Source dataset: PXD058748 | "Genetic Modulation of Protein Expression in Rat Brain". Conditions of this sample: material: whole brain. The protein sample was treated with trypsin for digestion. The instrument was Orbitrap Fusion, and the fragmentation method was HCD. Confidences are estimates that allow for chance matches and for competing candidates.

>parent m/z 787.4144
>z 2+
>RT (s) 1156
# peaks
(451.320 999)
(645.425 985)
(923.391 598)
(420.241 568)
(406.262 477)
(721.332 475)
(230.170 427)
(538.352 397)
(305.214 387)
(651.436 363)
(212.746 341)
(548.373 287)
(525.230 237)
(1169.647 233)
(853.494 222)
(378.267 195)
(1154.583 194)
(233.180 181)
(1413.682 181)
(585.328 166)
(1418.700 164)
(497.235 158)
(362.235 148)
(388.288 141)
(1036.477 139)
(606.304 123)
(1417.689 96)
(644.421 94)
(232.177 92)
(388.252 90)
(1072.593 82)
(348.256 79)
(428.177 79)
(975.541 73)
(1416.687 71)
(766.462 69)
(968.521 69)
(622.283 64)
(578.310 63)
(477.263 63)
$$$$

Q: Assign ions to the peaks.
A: 451.32 is y(1)+; 538.35 is y(2)+; 651.44 is y(3)+; 766.46 is y(4)+; 853.49 is y(5)+; 968.52 is y(6)+; 1154.58 is y(8)+; 420.24 is b(1)+; 477.26 is b(2)+; 606.30 is b(3)+; 721.33 is b(4)+; 923.39 is b(6)+; 1036.48 is b(7)+; 578.31 is a(3)+; 305.21 is whole tag

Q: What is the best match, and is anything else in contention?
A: (tmtpro)-DGEDSDLSK(tmtpro) 99%

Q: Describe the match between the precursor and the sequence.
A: Theory gives m/z 787.4137; the error is then +0.9 ppm.

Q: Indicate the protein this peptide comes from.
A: MICAL-like protein 1 (Micall1, D3ZQL6), residues 248 to 256.